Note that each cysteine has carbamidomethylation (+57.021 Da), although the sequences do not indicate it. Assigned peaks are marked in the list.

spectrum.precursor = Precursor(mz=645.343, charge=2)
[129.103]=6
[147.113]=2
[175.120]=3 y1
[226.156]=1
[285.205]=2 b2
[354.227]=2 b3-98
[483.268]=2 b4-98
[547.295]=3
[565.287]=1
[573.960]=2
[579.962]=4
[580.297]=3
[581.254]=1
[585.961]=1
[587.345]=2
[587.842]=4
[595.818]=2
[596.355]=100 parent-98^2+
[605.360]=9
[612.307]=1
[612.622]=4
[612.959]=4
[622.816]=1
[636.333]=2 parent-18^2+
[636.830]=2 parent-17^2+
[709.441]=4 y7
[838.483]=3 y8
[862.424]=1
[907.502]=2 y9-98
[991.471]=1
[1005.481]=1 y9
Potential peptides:
#1 RKS[Phospho]EPAVGPLR, 0.90
Mods: phosphorylation on S3 | Formula: C52H93N18O18P | Backbone bonds with an ion: 4 of 10 | Residues the ladder does not order: R1-K2, P5-L10

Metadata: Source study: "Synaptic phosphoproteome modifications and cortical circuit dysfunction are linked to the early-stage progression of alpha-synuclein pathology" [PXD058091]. This sample is of Mus musculus origin. Mice were injected in the cortex or striatum with mouse alpha-synuclein preformed fibrils (PFFs) or monomeric alpha-synuclein as control to model early synucleinopathy. Phosphoproteomics of sensorimotor cortex homogenates 3 months post-injection compares PFF- versus monomer-injected animals for each injection site. Conditions of this sample: strain: C57; material: sensorimotor cortex homogenate; treatment: alpha-synuclein preformed fibrils; time: 3 months post-injection; extract: phosphopeptide enrichment (PolyMAC). Proteins were subjected to digestion with trypsin. The fragmentation method was HCD, and the measurements were made on Orbitrap Fusion Lumos.